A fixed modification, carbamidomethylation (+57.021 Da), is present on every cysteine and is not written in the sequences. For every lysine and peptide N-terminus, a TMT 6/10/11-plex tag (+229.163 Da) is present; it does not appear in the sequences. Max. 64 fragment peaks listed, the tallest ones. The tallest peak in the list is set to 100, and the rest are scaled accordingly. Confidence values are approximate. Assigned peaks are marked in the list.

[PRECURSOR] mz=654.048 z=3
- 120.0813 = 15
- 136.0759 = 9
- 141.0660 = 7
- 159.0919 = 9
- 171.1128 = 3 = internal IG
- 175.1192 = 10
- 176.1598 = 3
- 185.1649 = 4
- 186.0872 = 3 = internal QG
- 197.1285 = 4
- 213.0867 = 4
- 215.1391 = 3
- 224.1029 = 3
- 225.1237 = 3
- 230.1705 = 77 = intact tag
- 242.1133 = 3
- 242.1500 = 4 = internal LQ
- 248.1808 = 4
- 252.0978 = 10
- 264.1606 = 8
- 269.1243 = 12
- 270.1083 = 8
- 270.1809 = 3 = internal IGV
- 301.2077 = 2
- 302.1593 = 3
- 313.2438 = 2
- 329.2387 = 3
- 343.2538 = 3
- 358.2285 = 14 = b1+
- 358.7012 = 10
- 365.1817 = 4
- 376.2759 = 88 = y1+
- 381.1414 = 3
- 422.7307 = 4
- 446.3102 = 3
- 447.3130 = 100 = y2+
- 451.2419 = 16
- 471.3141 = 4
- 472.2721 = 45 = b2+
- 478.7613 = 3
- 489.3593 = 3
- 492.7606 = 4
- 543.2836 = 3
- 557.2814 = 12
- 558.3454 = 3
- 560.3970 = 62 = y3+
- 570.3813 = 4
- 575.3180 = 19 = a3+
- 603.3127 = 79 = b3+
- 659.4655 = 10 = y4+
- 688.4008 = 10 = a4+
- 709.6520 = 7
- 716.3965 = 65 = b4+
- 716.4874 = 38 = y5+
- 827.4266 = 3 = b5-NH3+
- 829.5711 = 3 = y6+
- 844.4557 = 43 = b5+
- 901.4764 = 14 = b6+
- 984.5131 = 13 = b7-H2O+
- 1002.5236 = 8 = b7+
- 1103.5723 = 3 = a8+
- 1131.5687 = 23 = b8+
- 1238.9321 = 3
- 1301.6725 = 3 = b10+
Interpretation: QNMLQGTEIGVLAK [99%]
Formula: C80[13C]8H152N20[15N]2O25S
Theoretical neutral mass: 1959.1229 Da
Bond coverage: 13 of 13
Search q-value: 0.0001
Protein's organism: Mus musculus
Measured neutral mass: 1959.122 Da

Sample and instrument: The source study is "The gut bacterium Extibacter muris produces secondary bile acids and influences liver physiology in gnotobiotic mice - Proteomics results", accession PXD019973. Species sampled: Mus musculus. Recorded for this sample: material: liver. The peptides come from proteins digested with trypsin. Spectrometer: Q Exactive HF.